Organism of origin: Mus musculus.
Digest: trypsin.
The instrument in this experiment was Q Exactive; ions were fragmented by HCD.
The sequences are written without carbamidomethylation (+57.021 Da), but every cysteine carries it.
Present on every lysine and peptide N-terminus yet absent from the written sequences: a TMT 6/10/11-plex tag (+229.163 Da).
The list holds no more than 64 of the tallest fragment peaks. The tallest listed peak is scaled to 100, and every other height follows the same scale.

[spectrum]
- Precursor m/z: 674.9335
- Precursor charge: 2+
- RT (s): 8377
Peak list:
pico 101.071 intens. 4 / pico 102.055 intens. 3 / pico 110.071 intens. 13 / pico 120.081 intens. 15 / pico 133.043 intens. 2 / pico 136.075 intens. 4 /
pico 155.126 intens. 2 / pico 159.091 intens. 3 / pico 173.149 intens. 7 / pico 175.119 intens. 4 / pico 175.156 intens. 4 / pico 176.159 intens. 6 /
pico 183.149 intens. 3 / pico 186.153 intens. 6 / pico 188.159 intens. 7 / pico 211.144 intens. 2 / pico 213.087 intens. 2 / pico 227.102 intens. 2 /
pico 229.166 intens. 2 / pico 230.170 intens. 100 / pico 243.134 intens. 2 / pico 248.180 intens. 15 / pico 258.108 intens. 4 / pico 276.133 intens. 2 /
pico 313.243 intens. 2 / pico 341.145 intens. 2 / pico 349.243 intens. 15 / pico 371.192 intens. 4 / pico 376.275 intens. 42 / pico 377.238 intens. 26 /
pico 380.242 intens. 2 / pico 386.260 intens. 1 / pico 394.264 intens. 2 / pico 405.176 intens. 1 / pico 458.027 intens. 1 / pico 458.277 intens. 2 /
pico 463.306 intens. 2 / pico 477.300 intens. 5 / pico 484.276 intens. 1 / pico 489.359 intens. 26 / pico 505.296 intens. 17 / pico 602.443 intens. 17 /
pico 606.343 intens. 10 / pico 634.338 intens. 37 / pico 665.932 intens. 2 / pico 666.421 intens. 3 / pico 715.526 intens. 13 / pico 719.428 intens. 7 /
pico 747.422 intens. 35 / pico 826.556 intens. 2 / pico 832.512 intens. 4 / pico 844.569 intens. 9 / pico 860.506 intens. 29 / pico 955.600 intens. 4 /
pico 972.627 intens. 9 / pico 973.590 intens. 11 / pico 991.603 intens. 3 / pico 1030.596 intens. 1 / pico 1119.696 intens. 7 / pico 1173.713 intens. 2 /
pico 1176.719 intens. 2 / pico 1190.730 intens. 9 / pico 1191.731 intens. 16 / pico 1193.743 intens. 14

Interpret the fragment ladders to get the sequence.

Precursor m/z = 674.9335, charge = 2+, neutral mass = 1347.852 Da.

y series | from C-terminus | start H2O + H+ (19.018):
y1 376.275: +357.257 = K(+229.16)
y2 489.359: +113.084 = L/I
y3 602.443: +113.084 = L/I
y4 715.526: +113.083 = L/I
y5 844.569: +129.043 = E
y6 972.627: +128.058 = Q
From the last y ion to the intact peptide (MH+): 376.23 = F with the terminal +229.16

We read the b series from the N-terminus, starting from a proton (1.007):
b1 377.238: +376.231 = F with the terminal +229.16
b2 505.296: +128.058 = Q
b3 634.338: +129.042 = E
b4 747.422: +113.084 = L/I
b5 860.506: +113.084 = L/I
b6 973.590: +113.084 = L/I
MH+ less water exceeds the last b ion by 357.26, corresponding to K(+229.16)

Result: FQELLLK, 1347.853 Da (calculated). The masses do not tell L from I, so that choice is not read from the ladders.

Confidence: very high, 99%
Peaks accounted for: Imm-Q at 101.071 | Imm-E at 102.055 | Imm-F at 120.081 | tag ion at 230.170 | int EL at 243.134 | int QE at 258.108 | a1 at 349.243 | int QEL at 371.192 | y1 at 376.275 | b1 at 377.238 | a2 at 477.300 | int QELL at 484.276 | y2 at 489.359 | b2 at 505.296 | y3 at 602.443 | a3 at 606.343 | b3 at 634.338 | prec-H2O++ at 665.932 | prec-NH3++ at 666.421 | y4 at 715.526 | a4 at 719.428 | b4 at 747.422 | y5-H2O at 826.556 | a5 at 832.512 | y5 at 844.569 | b5 at 860.506 | y6 at 972.627 | b6 at 973.590